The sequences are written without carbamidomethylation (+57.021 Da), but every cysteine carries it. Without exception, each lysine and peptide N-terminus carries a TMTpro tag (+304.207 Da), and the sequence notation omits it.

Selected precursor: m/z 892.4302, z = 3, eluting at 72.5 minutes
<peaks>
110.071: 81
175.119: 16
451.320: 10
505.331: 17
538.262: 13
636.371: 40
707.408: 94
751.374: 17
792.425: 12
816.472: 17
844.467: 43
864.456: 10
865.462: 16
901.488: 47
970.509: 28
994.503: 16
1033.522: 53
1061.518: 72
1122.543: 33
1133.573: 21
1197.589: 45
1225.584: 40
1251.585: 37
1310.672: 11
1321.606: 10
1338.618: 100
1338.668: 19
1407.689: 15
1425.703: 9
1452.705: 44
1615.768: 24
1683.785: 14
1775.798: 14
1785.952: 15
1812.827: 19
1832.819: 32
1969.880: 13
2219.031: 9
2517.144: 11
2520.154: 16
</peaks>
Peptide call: TVMAHGCYLSEEELNVFSER
How sure: 0.99
Other candidates: none
Modifications: only the fixed ones; Elemental formula: C109[13C]7H180N28[15N]2O38S2; Monoisotopic mass: 2674.2692 Da; Matched intensity: 60%; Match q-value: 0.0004; Protein match: Guanine deaminase (Gda, Q9WTT6); Protein's organism: Rattus norvegicus; Precursor neutral mass: 2674.269 Da; Order not shown by the fragments: T1-V2, Y8-L9, N15-V16, F17-E19
Assignments:
110.07 imm(H)
175.12 y(1)
505.33 b(2)
538.26 y(4)
636.37 b(3)
707.41 b(4)
751.37 y(6)
816.47 a(5)
844.47 b(5)
864.46 y(7)
901.49 b(6)
1033.52 a(7)
1061.52 b(7)
1122.54 y(9)
1251.59 y(10)
1338.62 y(11)

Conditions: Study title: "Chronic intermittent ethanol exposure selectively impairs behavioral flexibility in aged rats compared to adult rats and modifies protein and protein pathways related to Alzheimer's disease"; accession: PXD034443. The sample comes from Rattus norvegicus. For digestion, trypsin was used. These spectra were measured on Q Exactive HF.